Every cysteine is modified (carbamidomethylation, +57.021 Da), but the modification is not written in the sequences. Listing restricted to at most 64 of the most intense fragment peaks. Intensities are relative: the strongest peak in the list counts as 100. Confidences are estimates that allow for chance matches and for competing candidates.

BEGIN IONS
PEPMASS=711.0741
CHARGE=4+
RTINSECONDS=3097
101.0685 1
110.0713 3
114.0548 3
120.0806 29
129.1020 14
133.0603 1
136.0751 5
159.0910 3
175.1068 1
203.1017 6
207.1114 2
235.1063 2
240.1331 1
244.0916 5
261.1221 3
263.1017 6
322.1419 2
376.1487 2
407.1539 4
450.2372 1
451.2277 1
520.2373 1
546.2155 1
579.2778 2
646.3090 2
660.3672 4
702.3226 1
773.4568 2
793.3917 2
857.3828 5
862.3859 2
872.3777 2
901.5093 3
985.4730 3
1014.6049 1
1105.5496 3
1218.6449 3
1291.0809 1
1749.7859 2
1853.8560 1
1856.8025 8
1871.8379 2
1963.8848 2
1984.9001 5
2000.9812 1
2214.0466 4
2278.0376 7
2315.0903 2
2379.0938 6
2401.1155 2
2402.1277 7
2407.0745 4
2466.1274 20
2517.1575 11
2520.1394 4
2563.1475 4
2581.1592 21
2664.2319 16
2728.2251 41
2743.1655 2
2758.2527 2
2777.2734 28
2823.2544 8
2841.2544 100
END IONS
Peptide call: (+42.01)-AFDSTWKVDRSENYDKFMEKM(+15.99)GV (99%)
Modified residues: acetylation on the N-terminus and oxidation on M21
Elemental formula: C125H185N31O41S2
Theoretical neutral mass: 2840.2786 Da
Precursor error: -4.0 ppm
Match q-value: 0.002
Source protein: Fatty acid-binding protein, intestinal (FABP2, P12104)
Measured neutral mass: 2840.267 Da
Order not shown by the fragments: W6-K7, V8-D9, R10-D15, F17-M18, G22-V23
Labelled peaks: 114.05 [b1+]; 120.08 [Imm-F]; 136.08 [Imm-Y]; 159.09 [Imm-W]; 175.11 [y2+]; 235.11 [int(FD-CO)]; 244.09 [int(EN)]; 261.12 [b2+]; 263.10 [int(FD)]; 322.14 [y3+]; 376.15 [b3+]; 407.15 [int(ENY)]; 450.24 [y4+]; 546.22 [b5-H2O+]; 579.28 [y5+]; 793.39 [y7-CH4SO+]; 857.38 [y7+]; 862.39 [b14-H2O++]; 985.47 [y8+]; 1291.08 [y21++]; 1749.79 [y14+]; 1856.80 [b15+]; 1963.88 [y16+]; 1984.90 [b16+]; 2214.05 [y18-CH4SO+]; 2278.04 [y18+]; 2315.09 [y19-CH4SO+]; 2379.09 [y19+]; 2402.13 [y20-CH4SO+]; 2466.13 [y20+]; 2517.16 [y21-CH4SO+]; 2520.14 [b20+]; 2563.15 [y21-H2O+]; 2581.16 [y21+]; 2664.23 [y22-CH4SO+]; 2728.23 [y22+]

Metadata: The sample derives from Homo sapiens. Experimental condition: material: jejunum biopsy tissue; extract: peptides, guanidine HCl homogenate, acetonitrile precipitation, HLB solid phase extraction, reduced and alkylated. These are peptides measured without any protease digest. Tandem mass spectra were obtained on Q Exactive.